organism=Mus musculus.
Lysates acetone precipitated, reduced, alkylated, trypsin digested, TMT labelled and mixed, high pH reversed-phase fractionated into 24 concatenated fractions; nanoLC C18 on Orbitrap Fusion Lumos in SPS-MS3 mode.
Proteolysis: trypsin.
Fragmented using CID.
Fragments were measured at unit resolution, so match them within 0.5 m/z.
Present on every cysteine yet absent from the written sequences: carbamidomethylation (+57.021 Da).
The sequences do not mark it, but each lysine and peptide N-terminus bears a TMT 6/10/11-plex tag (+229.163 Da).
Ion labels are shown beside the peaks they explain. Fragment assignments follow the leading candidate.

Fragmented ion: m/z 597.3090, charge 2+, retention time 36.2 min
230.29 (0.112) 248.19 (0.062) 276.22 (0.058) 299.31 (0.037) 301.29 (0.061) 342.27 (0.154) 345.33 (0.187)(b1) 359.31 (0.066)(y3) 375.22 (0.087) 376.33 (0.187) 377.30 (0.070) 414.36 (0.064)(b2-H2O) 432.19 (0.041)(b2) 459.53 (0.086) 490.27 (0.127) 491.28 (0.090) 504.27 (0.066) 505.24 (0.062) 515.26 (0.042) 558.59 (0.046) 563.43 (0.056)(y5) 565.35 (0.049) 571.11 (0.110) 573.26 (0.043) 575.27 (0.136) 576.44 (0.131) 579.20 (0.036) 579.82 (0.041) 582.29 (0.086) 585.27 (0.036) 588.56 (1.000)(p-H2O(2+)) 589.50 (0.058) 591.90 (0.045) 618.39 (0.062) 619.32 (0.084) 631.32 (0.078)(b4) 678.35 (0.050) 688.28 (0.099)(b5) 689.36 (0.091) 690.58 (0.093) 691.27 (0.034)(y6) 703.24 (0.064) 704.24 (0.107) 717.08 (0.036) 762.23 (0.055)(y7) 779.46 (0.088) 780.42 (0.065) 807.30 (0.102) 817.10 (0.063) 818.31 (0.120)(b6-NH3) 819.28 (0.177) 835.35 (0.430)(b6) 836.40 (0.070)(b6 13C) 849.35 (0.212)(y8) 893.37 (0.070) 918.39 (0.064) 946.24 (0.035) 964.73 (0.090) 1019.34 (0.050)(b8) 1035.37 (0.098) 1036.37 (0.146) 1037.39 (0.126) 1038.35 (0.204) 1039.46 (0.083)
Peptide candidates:
- DSAQGFPSR (99%)
PTMs: only the fixed ones; Elemental formula: C48[13C]4H81N14[15N]O17; Calculated mass: 1192.6039 Da; Precursor error: -0.4 ppm; Explained intensity: 38%; Cleavages seen: 7 of 8; Source protein: Protein piccolo (Pclo, Q9QYX7); Position in protein: 1417-1425; Neutral mass: 1192.603 Da